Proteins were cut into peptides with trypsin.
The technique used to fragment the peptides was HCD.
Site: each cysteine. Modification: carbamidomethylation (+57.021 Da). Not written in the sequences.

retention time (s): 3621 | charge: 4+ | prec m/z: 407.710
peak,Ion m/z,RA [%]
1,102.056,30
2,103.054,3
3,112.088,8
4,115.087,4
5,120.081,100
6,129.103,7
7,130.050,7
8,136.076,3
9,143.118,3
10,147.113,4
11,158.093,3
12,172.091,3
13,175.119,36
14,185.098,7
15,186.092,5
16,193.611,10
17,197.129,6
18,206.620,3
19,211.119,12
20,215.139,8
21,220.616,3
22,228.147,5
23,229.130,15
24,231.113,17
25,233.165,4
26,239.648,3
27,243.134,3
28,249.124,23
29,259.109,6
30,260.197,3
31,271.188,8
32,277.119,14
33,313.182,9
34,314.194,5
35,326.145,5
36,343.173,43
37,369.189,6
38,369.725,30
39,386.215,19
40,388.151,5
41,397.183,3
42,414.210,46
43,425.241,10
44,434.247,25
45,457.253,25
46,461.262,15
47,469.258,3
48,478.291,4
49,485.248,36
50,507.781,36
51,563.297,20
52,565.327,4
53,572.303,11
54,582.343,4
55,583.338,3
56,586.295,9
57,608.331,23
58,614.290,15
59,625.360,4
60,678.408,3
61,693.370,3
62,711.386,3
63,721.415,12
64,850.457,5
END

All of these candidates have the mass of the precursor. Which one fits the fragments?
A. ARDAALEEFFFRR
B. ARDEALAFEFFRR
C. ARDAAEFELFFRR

C, that is, ARDAAEFELFFRR.

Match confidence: fairly confident
Fragment assignments:
175.119	y(1)
478.291	y(3)
239.648	y(3)²⁺
625.360	y(4)
313.182	y(4)²⁺
369.725	y(5)²⁺
434.247	y(6)²⁺
507.781	y(7)²⁺
572.303	y(8)²⁺
228.147	b(2)
343.173	b(3)
172.091	b(3)²⁺
414.210	b(4)
485.248	b(5)
614.290	b(6)
158.093	y(1)-NH3
314.194	y(2)-NH3
461.262	y(3)-NH3
608.331	y(4)-NH3
721.415	y(5)-NH3
850.457	y(6)-NH3
425.241	y(6)-H2O²⁺
563.297	y(8)-H2O²⁺
211.119	b(2)-NH3
326.145	b(3)-NH3
397.183	b(4)-NH3
386.215	a(4)
457.253	a(5)
586.295	a(6)
215.139	int(EL-CO)
243.134	int(EL)
249.124	int(EF-CO)
259.109	int(EF-H2O)
277.119	int(EF)
102.056	Imm-E
112.088	Imm-R-NH3
120.081	Imm-F